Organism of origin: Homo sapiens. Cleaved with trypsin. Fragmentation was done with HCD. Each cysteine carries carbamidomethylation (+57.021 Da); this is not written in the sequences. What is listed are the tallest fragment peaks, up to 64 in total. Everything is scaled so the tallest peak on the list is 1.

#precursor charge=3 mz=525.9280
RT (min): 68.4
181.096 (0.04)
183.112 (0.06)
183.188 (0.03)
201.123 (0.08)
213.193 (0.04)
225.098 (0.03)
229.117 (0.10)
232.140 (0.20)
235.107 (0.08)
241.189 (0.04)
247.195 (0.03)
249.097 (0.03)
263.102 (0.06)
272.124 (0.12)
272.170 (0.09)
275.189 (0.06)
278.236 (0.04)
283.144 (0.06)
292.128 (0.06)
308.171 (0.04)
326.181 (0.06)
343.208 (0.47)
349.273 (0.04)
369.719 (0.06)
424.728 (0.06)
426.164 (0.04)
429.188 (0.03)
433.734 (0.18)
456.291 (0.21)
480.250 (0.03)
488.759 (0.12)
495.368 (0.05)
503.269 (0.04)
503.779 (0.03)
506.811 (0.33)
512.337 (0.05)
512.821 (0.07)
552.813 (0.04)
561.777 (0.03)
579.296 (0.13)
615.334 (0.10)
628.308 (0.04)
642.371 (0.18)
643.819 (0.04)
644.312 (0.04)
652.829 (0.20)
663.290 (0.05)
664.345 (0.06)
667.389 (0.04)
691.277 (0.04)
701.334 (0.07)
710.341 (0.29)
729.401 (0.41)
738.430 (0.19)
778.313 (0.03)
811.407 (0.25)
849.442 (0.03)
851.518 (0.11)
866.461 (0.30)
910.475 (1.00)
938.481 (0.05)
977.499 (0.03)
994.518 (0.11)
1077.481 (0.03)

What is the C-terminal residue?
R, arginine.

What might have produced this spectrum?
(+43.01)-LDFYQHSWLPAR
Confidence: firm

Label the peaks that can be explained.
HS internal	225.10
DF-CO internal	235.11
DF internal	263.10
b2+	272.12
YQ internal	292.13
y3-NH3+	326.18
y3+	343.21
y7-H2O++	424.73
DFY internal	426.16
YQH internal	429.19
y7++	433.73
y4+	456.29
y8-H2O++	488.76
y9++	579.30
y5+	642.37
y10-H2O++	643.82
y10-NH3++	644.31
y10++	652.83
b11++	701.33
y11++	710.34
y6+	729.40
y7-NH3+	849.44
y7+	866.46
y8-NH3+	977.50
y8+	994.52

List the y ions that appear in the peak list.
y3, y4, y5, y6, y7, y8, y9, y10 and y11.

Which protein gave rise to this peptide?
MYG1 exonuclease (MYG1, Q9HB07), residues 232 to 243.

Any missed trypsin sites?
No site was missed.